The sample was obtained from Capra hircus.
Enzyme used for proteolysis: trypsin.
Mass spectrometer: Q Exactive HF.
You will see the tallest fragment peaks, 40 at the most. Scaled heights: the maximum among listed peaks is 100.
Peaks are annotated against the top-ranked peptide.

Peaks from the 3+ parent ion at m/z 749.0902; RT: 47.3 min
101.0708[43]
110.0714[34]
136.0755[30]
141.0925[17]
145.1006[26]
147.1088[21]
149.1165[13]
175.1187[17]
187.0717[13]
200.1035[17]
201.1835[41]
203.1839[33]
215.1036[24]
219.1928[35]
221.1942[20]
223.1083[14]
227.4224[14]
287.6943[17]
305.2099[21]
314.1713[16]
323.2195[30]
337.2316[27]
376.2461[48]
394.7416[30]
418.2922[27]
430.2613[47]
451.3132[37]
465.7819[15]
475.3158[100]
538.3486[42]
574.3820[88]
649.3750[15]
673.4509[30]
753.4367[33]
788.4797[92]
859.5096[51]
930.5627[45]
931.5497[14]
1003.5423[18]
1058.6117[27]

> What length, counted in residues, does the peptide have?
Length: 16 residues.

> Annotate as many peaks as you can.
y1: 451.3132
y2: 538.3486
y4: 753.4367
y6: 1003.5423
b1: 376.2461
b2: 475.3158
b3: 574.3820
b4: 673.4509
b5: 788.4797
b6: 859.5096
b7: 930.5627
b8: 1058.6117
y3-NH3: 649.3750
int. N(deam)A: 187.0717
int. AQ: 200.1035
int. VN(deam): 215.1036
int. VVN(deam): 314.1713
imm. Q: 101.0708
imm. Y: 136.0755
whole tag: 305.2099

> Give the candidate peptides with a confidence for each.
{"(itraq8)-AVVVN(deam)AAQLASYSQSK(itraq8)": 0.99}

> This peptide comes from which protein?
Solute carrier family 25 member 11 (A0A8C2SB16), residues 157 to 172.

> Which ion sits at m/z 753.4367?
m/z 753.4367 represents y4, namely the last 4 residues (SQSK), charge 1+.

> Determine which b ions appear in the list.
b1, b2, b3, b4, b5, b6, b7 and b8.